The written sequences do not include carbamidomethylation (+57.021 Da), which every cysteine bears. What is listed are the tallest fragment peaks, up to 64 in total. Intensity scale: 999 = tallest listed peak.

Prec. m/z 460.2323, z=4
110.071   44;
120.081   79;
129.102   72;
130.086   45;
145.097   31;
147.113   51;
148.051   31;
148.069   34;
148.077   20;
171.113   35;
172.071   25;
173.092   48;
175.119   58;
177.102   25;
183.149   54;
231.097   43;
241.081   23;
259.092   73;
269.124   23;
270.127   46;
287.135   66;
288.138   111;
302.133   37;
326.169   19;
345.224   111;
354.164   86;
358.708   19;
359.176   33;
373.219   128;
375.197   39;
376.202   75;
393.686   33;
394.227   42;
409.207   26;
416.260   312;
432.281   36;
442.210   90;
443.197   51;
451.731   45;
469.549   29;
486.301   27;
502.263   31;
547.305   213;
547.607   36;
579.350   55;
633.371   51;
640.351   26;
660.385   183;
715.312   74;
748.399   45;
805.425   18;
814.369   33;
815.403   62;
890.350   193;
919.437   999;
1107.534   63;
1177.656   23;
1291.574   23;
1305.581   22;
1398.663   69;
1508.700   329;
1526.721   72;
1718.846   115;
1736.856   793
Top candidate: TPIQEEHTDAHFTLAK
Confidence: 0.99
Alternatives: -
Precursor error: -0.3 ppm; Cleavages seen: 9 of 15; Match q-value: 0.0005; Organism: Mus musculus; Measured neutral mass: 1836.900 Da
Annotation:
- y1, 147.113
- y4, 432.281
- y5, 579.350
- y6++, 358.708
- y7++, 394.227
- y9++, 502.263
- y12, 1398.663
- y13, 1526.721
- y15, 1736.856
- b12+++, 469.549
- y1-H2O, 129.102
- y1-NH3, 130.086
- y13-H2O, 1508.700
- y15-H2O, 1718.846
- a2, 171.113
- imm. H, 110.071
- imm. F, 120.081

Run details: The sample originates from Mus musculus. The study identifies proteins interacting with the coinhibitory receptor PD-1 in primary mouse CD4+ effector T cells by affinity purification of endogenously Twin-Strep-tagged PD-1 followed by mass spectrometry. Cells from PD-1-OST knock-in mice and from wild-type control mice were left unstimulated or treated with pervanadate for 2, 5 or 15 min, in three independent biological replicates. Experimental condition: material: CD4+ effector T cells; extract: Strep-Tactin affinity purification of PD-1 complexes. The digest was prepared with trypsin. Note that the instrument was Orbitrap Fusion Lumos. Fragment peaks have been charge-reduced to 1+ wherever their charge could be determined.